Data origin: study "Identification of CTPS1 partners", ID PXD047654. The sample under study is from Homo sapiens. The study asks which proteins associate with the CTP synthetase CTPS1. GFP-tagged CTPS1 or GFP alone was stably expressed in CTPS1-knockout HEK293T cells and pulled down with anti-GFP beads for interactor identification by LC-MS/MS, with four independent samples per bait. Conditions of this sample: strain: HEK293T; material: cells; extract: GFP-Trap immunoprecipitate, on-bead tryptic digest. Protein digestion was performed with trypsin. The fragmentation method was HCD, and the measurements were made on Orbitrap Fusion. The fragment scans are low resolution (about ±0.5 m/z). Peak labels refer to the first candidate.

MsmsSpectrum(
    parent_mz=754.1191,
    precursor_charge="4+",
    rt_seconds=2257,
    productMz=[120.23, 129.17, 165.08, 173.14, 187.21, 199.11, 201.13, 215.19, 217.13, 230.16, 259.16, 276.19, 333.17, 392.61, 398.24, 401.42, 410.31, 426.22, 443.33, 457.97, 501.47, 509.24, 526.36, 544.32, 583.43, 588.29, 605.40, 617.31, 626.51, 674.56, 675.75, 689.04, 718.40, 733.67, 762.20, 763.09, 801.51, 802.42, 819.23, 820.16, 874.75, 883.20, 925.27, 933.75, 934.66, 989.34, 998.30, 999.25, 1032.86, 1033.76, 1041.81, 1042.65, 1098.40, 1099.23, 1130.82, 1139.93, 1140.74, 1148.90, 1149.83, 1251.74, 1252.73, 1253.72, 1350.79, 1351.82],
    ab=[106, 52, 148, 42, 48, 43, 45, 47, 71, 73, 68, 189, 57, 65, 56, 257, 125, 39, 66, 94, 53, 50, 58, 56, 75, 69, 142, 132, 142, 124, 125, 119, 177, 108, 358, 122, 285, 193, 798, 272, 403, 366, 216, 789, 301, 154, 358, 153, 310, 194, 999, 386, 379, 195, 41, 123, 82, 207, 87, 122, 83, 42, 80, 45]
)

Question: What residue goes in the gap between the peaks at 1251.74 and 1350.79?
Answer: The difference is 99.05, which corresponds to valine (V), residue mass 99.07.

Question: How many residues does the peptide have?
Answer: Peptide length = 28 residues.

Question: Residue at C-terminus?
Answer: Lysine, i.e. K.

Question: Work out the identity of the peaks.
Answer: 674.56 y6, 1251.74 y11, 626.51 y11^2+, 1350.79 y12, 733.67 y13^2+, 762.20 y14^2+, 819.23 y15^2+, 883.20 y16^2+, 933.75 y17^2+, 998.30 y18^2+, 1041.81 y19^2+, 1098.40 y20^2+, 1148.90 y21^2+, 276.19 b2, 333.17 b3, 605.40 b6, 718.40 b7, 410.31 b8^2+, 129.17 y1-H2O, 259.16 b2-NH3, 588.29 b6-NH3, 801.51 b8-H2O, 120.23 imm. F, 1252.73 y11 isotope, 1351.82 y12 isotope

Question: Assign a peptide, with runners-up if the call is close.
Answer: FQGASNLTLSETQNGDVSEETMGSRKVK
Estimated probability: 99%

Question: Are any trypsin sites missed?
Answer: 2 found, after R25 and K26.